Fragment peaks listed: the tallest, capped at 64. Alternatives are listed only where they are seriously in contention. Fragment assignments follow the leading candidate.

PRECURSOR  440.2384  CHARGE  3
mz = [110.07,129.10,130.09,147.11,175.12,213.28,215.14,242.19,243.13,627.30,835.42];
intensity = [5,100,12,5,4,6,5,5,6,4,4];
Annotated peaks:
b2++ 129.10
y1-NH3+ 130.09
y1+ 147.11
Possible identities:
#1 KKVDNWAMQAK (0.60)
Precursor neutral mass: 1317.693 Da

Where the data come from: The analysed material came from Microbacterium sp. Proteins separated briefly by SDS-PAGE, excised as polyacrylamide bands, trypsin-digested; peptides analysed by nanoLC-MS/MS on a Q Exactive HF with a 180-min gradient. The sample: strain: Viu2A. Digested with trypsin. Spectrometer: Q Exactive HF.